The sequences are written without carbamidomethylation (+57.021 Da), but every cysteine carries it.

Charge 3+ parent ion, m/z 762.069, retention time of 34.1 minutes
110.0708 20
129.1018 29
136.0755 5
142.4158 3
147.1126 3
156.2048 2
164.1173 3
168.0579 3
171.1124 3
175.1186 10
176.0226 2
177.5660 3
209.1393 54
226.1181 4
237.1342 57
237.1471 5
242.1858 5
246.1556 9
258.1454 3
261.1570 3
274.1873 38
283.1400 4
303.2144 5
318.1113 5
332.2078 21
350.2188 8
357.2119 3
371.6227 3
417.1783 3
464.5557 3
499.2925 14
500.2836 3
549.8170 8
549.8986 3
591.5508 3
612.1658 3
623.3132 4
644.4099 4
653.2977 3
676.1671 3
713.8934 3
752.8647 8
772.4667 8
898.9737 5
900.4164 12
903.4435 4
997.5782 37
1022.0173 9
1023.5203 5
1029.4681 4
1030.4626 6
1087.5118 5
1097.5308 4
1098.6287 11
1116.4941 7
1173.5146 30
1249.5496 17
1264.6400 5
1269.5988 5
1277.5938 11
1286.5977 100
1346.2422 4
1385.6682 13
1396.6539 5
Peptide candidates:
- LKDMAVEAGN[Deamidated]GVTPQQLVEKR (prob. 0.90)
Mods: deamidation on N10
Calculated monoisotopic mass: 2283.1893 Da
Explained intensity: 19%
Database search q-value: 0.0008
Order not fixed by the main ion series: L1-K2, A5-A8, G9-G11, P14-Q15, L17-E19
Annotation: 997.58: y8 | 499.29: y8(2+) | 1098.63: y9 | 175.12: y1 | 1022.02: y19(2+) | 772.47: y6 | 549.82: y9(2+) | 1087.51: b11 | 898.97: y17(2+) | 242.19: b2 | 303.21: y2 | 644.41: y5 | 357.21: b3 | 713.89: y13(2+)

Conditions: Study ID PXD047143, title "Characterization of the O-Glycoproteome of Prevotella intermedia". Derived from Prevotella intermedia ATCC 25611 = DSM 20706. Recorded for this sample: strain: ATCC 25611. For digestion, trypsin was used. Instrument | Orbitrap Fusion Lumos.